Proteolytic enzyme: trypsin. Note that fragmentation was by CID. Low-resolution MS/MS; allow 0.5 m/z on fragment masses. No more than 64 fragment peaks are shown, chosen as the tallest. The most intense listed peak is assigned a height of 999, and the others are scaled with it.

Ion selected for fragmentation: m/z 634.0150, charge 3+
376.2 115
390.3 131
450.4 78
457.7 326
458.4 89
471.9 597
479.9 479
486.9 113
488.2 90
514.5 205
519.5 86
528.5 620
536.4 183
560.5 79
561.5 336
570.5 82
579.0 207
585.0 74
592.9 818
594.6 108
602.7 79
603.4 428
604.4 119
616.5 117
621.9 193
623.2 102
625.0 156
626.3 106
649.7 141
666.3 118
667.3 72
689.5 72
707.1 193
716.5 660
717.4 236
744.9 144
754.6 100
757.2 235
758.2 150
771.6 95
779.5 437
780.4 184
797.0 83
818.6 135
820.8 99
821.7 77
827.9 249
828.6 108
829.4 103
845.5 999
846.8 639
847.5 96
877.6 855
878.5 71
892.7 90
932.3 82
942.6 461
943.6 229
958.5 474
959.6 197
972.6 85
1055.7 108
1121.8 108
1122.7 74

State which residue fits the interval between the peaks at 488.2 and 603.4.
Spacing 115.2 -> aspartate (D), residue mass 115.0.

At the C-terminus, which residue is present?
K, lysine.

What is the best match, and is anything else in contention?
LPKDDPLYIELDEIVK
Posterior probability: 0.99

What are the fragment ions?
488.2 → y4
603.4 → y5
716.5 → y6
845.5 → y7
958.5 → y8
479.9 → y8++
1121.8 → y9
561.5 → y9++
779.5 → b7
390.3 → b7++
942.6 → b8
471.9 → b8++
1055.7 → b9
528.5 → b9++
592.9 → b10++
649.7 → b11++
707.1 → b12++
771.6 → b13++
877.6 → b15++
666.3 → b6 or y11++
604.4 → y5 M+1
717.4 → y6 M+1
780.4 → b7 M+1
943.6 → b8 M+1
959.6 → y8 M+1
1122.7 → y9 M+1

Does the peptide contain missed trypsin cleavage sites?
Uncut after K3; total 1.

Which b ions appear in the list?
b7, b8, b9, b10, b11, b12, b13 and b15.